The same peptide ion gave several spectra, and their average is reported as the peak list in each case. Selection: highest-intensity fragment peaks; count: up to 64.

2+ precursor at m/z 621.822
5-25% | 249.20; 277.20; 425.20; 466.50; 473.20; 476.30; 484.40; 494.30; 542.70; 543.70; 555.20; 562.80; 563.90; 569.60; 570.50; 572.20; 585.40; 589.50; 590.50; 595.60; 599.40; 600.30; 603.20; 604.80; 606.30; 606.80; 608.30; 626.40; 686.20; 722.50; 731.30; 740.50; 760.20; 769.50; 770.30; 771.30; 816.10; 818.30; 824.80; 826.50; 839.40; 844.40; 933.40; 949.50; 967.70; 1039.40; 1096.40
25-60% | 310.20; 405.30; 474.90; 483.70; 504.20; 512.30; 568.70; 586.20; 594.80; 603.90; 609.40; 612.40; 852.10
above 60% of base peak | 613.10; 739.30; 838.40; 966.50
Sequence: LYQVINSDYK
Probability: 99%
Modifications: none
Elemental formula: C57H87N13O18
Calculated monoisotopic mass: 1241.6292 Da
Explained intensity: 53%
Source protein: Serine/threonine-protein kinase ppk34 (ppk34, Q9UU87)
Protein's organism: Schizosaccharomyces pombe
Stretches of unproven order: L1-Y2
Annotation: 249.20 a_2 | 277.20 b_2 | 310.20 y_2 | 405.30 b_3 | 425.20 y_3 | 476.30 a_4 | 483.70 y_8^2 | 494.30 y_4-H2O | 504.20 b_4 | 512.30 y_4 | 599.40 b_5-H2O | 600.30 b_5-NH3 | 608.30 y_5-H2O | 613.10 precursor-H2O^2 | 626.40 y_5 | 722.50 y_6-NH3 | 731.30 b_6 | 739.30 y_6 | 818.30 b_7 | 838.40 y_7 | 839.40 y_7 iso1 | 933.40 b_8 | 949.50 y_8-NH3 | 966.50 y_8 | 1096.40 b_9

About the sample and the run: Sample origin: Schizosaccharomyces pombe. Which fragmentation method? CID. Fragment m/z values are accurate only to about 0.5.